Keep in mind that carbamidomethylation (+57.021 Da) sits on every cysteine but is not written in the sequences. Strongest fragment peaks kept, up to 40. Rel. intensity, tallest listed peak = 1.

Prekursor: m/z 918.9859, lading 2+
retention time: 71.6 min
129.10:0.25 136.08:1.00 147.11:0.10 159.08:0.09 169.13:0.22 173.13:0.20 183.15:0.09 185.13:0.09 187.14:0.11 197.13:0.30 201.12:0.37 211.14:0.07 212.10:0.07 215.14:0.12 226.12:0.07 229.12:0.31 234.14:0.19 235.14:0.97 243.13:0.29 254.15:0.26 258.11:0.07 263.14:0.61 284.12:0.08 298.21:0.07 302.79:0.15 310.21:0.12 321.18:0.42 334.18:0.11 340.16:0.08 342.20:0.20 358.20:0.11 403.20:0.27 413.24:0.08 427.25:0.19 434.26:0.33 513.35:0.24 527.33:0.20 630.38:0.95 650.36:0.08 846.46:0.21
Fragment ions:
y1 147.11
y2 234.14
y3 321.18
y4 434.26
y6 630.38
y8 846.46
b2 263.14
b3 334.18
y1-H2O 129.10
b4-H2O 403.20
a2 235.14
int. AS 159.08
int. PV-CO 169.13
int. SI-CO 173.13
int. PV 197.13
int. SI 201.12
int. IE-CO 215.14
int. IE 243.13
int. EQ 258.11
int. PVL 310.21
Imm-Y 136.08
Hits: {"YVASIEQTVTDPVLSSK": "firm"}
Modifications: none | Formula: C81H133N19O29 | Monoisotopic mass: 1835.9517 Da | Explained intensity: 74% | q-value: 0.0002 | Order taken from the database: Y1-V2, S4-V9, T10-D11, P12-V13

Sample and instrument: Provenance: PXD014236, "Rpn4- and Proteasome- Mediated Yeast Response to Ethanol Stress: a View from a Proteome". The sample was taken from Saccharomyces cerevisiae. Baker's yeast strains (wild type, RPN4 deletion, and reduced-proteasome PRE1 promoter mutant) were exposed briefly to ethanol. The proteomes were compared to see how the ubiquitin-proteasome system and Rpn4 shape the ethanol stress response. Experimental condition: medium: YPD. Peptides were generated by digestion with trypsin. The instrument was Q Exactive HF.